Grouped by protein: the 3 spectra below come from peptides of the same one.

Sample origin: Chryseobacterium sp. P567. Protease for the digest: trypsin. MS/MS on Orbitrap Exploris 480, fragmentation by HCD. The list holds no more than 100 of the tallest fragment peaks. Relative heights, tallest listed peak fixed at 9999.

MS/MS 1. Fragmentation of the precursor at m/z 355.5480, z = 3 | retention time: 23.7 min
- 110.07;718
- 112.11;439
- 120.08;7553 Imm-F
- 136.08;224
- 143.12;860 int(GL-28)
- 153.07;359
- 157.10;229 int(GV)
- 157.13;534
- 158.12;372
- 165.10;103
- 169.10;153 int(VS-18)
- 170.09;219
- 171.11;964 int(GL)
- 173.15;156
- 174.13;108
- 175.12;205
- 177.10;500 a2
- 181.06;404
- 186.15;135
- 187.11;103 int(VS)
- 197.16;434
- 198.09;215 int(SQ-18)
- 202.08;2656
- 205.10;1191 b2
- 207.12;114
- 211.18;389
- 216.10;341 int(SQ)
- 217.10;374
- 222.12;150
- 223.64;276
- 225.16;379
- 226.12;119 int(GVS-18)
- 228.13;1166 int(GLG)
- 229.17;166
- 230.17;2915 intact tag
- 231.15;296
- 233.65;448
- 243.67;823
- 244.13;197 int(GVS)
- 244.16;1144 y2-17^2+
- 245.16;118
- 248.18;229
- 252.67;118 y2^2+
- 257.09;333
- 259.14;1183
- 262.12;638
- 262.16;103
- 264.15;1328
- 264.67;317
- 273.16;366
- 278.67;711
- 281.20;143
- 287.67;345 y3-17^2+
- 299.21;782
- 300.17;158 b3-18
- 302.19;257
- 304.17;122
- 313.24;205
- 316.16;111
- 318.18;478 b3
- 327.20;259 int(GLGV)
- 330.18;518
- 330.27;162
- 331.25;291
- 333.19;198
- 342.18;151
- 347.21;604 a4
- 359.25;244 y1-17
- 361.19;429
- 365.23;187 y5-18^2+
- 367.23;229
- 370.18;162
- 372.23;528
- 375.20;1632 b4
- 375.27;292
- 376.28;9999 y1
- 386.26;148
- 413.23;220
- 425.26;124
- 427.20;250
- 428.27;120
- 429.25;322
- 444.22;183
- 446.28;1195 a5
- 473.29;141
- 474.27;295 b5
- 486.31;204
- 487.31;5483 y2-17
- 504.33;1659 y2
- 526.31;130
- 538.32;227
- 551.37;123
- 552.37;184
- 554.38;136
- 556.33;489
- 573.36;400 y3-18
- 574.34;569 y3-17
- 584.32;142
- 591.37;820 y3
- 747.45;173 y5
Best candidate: FGLGVSQK(+229.16) 98%

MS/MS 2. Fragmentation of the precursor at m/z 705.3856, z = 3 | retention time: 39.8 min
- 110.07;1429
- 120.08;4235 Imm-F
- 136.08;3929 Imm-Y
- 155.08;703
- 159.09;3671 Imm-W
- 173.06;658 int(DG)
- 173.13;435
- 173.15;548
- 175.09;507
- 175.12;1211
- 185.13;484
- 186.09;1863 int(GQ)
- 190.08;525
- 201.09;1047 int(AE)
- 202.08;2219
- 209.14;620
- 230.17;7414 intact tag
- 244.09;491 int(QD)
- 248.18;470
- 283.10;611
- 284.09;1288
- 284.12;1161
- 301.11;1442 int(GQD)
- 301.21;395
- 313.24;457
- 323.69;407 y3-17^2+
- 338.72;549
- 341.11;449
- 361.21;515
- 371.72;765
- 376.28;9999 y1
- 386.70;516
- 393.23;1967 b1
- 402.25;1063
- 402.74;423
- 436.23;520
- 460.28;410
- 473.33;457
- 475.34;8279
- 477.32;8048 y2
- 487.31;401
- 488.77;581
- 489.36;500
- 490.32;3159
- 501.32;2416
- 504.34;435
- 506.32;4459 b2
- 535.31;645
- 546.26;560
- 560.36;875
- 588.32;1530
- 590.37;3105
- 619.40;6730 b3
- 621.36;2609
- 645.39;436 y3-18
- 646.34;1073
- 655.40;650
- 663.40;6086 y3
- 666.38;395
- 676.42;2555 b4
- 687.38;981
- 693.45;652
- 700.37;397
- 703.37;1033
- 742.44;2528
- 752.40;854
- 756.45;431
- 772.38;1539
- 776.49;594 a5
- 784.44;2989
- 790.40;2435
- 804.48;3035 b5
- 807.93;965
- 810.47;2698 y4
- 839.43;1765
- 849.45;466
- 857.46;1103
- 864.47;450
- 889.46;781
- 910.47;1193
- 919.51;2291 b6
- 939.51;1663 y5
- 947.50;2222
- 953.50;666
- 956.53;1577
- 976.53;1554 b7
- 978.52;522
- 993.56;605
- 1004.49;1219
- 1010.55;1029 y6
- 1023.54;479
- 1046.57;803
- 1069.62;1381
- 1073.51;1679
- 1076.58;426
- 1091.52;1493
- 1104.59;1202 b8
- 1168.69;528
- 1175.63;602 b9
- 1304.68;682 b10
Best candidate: (+229.16)-YLLGQDGQAEFWTK(+229.16) 99%

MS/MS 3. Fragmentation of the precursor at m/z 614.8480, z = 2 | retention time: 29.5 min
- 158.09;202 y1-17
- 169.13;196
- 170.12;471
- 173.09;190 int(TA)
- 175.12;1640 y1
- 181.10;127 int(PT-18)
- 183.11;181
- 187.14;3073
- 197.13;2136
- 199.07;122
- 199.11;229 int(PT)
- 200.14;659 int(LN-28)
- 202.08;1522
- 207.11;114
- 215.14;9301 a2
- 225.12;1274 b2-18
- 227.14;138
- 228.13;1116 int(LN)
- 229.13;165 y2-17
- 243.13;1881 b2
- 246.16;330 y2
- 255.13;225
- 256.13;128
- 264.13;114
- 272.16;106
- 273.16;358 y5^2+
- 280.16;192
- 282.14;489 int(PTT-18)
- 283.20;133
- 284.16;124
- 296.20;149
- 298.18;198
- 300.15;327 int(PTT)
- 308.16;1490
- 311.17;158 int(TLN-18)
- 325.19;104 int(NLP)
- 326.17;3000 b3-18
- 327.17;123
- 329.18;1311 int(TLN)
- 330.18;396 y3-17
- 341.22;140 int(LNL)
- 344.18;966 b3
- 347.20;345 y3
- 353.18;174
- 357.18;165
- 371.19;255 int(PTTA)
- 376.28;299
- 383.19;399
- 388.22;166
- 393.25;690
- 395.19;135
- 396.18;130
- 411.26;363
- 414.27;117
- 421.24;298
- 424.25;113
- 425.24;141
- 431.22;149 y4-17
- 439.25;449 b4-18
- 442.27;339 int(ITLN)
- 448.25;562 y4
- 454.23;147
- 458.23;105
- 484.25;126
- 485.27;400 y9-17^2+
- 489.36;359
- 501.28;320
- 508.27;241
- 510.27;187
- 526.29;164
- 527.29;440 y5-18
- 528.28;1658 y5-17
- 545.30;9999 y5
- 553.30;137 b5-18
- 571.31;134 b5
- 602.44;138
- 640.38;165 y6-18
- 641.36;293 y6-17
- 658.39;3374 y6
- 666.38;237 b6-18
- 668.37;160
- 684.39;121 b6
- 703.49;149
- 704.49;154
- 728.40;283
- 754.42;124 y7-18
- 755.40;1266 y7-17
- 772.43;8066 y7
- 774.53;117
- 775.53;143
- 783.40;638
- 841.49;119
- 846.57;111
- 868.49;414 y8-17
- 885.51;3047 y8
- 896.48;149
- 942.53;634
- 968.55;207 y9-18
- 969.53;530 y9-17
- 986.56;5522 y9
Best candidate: EITLNLPTTAR 99%

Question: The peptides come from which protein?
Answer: Copper-binding protein MbnP-like domain-containing protein (EU348_12590, A0A411DNM6, Chryseobacterium indologenes).

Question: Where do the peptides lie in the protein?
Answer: FGLGVSQK (131-138), YLLGQDGQAEFWTK (140-153), EITLNLPTTAR (206-216).

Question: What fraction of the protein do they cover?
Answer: They account for 33 of the protein's 276 residues (12%).